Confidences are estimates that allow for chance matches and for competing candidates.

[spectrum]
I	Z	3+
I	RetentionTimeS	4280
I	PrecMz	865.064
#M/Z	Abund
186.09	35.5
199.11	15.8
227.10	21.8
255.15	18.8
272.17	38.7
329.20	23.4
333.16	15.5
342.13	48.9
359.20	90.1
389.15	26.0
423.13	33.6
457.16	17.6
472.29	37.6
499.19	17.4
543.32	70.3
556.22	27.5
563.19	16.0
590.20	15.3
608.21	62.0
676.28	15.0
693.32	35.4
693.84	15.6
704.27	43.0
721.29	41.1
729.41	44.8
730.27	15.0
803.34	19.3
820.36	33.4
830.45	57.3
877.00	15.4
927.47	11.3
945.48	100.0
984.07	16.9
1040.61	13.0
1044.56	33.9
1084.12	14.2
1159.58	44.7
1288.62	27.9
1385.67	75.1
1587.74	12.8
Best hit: [Carbamidomethyl]-GAFC[Carbamidomethyl]DLVWSDPEDVDTWAISPR
Probability correct: 70%
Could also be: something unlisted, 30%
Measured neutral mass: 2592.170 Da
Assigned peaks: 186.09 [b2], 199.11 [PE-28 internal], 227.10 [PE internal], 255.15 [y2-17], 272.17 [y2], 333.16 [b3], 342.13 [DPE internal], 359.20 [y3], 389.15 [WSD internal], 423.13 [FC[Carbamidomethyl]D internal], 457.16 [DPED internal], 472.29 [y4], 543.32 [y5], 556.22 [PEDVD internal], 590.20 [b5-18], 608.21 [b5], 721.29 [b6], 729.41 [y6], 820.36 [b7], 830.45 [y7], 927.47 [y8-18], 945.48 [y8], 1044.56 [y9], 1159.58 [y10], 1288.62 [y11], 1385.67 [y12], 1587.74 [y14]

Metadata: Source species: Homo sapiens. The sample: strain: HEK293T; material: cells; treatment: paclitaxel (mitotic arrest); time: mitosis; medium: DMEM with 10% fetal bovine serum; extract: anti-FLAG immunoprecipitation, in-gel digest. Digested with trypsin. Instrument used: Q Exactive HF. Fragmentation used: HCD.